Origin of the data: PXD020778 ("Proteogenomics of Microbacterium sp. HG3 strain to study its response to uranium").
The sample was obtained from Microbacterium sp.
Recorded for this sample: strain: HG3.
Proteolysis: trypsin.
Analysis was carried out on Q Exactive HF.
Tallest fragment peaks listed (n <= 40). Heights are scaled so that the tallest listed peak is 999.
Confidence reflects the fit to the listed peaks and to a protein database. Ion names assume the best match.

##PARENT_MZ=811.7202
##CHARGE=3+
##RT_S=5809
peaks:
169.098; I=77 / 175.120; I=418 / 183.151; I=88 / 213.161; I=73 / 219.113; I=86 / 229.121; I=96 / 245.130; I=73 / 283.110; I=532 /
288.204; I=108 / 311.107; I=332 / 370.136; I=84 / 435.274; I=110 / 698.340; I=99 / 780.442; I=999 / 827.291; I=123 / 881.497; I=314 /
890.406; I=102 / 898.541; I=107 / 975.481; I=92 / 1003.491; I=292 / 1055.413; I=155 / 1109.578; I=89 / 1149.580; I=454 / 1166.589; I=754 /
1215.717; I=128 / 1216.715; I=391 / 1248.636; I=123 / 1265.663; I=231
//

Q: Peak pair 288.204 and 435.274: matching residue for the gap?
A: The difference is 147.070, which corresponds to phenylalanine (F), residue mass 147.068.

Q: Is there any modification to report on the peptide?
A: Yes, it carries oxidation on M1.

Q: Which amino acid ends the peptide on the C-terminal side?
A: Arginine, R.

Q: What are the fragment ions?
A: 175.120 is y1; 288.204 is y2; 435.274 is y3; 780.442 is y6; 881.497 is y7; 1109.578 is y9; 1166.589 is y10; 1265.663 is y11; 311.107 is b2; 827.291 is b7; 1149.580 is y10-NH3; 1248.636 is y11-NH3; 283.110 is a2; 213.161 is internal IV; 229.121 is internal LD

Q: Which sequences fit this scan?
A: M(+15.99)YSEEGNLDIVGNNTPTFFLR
Assignment confidence: 0.99

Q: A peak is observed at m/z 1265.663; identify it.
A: The signal at m/z 1265.663 corresponds to y11, namely the last 11 residues (VGNNTPTFFLR), charge 1+.